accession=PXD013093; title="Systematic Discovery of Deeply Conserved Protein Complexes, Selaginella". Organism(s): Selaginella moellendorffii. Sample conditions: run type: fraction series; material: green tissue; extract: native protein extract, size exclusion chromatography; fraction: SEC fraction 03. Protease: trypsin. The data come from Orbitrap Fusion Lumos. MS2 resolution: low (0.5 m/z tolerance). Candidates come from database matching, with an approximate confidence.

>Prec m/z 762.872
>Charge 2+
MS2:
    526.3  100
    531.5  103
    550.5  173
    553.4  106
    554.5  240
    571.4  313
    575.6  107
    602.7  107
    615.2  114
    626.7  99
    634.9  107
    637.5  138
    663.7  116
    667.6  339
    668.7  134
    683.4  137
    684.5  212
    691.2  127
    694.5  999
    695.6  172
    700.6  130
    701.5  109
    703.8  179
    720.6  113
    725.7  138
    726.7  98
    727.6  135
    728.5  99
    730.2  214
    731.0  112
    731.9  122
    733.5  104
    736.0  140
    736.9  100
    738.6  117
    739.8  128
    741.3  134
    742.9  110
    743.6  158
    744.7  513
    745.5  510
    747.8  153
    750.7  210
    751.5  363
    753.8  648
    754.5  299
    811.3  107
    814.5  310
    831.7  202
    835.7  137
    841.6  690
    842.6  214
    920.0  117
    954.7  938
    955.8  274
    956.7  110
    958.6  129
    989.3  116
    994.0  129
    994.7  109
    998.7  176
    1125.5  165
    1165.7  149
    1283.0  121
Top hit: IEDNVLFGSLM(+15.99)DR
ID confidence: 0.99
Close rivals: none close
PTMs: oxidation on M11 | Chemical formula: C65H105N17O23S | Theoretical neutral mass: 1523.7290 Da | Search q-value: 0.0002 | Observed mass: 1523.729 Da | Residues the ladder does not order: I1-V5, L10-R13
Fragment annotation:
y4	550.5
b5-18	553.4
b5-17	554.5
b5	571.4
y5	637.5
b6	684.5
y6	694.5
y6 13C	695.6
p-18(2+)	753.8
b7-17	814.5
b7	831.7
y7	841.6
y7 13C	842.6
y8	954.7
y8 13C	955.8
b9-17	958.6